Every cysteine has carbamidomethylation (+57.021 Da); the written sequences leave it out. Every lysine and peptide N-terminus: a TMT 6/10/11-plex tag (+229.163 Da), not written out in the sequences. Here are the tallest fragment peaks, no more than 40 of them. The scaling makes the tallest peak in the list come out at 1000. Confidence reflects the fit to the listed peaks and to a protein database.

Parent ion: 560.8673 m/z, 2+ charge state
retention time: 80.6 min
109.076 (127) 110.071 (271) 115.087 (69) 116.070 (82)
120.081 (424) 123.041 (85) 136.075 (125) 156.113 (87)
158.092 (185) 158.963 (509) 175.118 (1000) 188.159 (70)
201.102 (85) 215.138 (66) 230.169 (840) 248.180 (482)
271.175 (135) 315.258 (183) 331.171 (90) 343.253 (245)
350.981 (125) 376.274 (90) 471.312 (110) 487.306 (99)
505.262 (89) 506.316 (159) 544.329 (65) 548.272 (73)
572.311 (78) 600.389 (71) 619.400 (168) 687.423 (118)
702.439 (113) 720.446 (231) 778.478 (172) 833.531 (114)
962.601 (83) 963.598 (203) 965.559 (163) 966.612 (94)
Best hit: LYITLIR [0.75] / IYLTLLR [0.25]
Observed mass: 1119.720 Da
Fragment matches under the best match: y1 (175.118), y6 (778.478), b1 (343.253), b2 (506.316), b3 (619.400), b4 (720.446), b5 (833.531), y1-NH3 (158.092), y2-NH3 (271.175), b4-H2O (702.439), a1 (315.258), Imm-Y (136.075), tag ion (230.169)

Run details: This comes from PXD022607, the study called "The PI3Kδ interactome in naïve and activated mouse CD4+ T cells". The material is from Mus musculus. Proteins were proteolysed with trypsin. The instrument in this experiment was Q Exactive Plus; ions were fragmented by HCD.